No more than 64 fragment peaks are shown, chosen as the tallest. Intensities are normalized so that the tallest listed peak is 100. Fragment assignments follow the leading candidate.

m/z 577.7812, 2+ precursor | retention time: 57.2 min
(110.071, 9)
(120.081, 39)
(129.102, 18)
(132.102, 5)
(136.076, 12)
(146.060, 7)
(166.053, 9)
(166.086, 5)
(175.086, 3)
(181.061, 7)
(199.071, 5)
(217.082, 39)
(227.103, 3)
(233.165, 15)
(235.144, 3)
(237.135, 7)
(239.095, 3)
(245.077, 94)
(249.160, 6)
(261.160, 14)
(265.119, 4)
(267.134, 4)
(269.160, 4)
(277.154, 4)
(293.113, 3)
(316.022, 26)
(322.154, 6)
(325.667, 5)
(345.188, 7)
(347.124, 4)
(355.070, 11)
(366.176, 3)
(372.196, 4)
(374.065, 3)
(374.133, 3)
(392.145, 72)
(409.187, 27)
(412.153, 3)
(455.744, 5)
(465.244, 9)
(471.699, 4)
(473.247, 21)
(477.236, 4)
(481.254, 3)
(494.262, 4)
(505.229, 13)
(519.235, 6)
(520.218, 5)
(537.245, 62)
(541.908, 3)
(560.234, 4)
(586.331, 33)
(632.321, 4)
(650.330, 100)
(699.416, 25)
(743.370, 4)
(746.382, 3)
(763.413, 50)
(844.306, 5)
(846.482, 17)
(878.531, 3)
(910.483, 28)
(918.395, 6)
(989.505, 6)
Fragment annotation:
ion	m/z
y1 +M[Oxidation]	166.053
y2 +R	322.154
y3 +S	409.187
y4 +Q	537.245
y5 +L	650.330
y5++	325.667
y6 +L	763.413
y7 +F	910.483
y7++	455.744
b2 +DE	245.077
b3 +F	392.145
b4 +L	505.229
b8	989.505
y3-CH4SO	345.188
y4-CH4SO	473.247
y4-H2O	519.235
y4-NH3	520.218
y5-CH4SO	586.331
y5-H2O	632.321
y6-CH4SO	699.416
y7-CH4SO	846.482
b3-H2O	374.133
a2	217.082
a4	477.236
FL-CO internal	233.165
FL internal	261.160
QSR internal	372.196
immonium F	120.081
Assignment: DEFLLQSRM[Oxidation]
P(correct): 0.99
Other candidates: none close
Mods: oxidation on M9
Calculated monoisotopic mass: 1153.5438 Da
Precursor error: +3.5 ppm
Protein's organism: Homo sapiens
Observed mass: 1153.548 Da

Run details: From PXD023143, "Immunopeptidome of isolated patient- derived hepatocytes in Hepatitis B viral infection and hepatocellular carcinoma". Species: Homo sapiens. Sample conditions: extract: HLA-I bound peptides (immunoprecipitation). Undigested sample; no protease applied. Instrument = Orbitrap Fusion Lumos; fragmentation = HCD.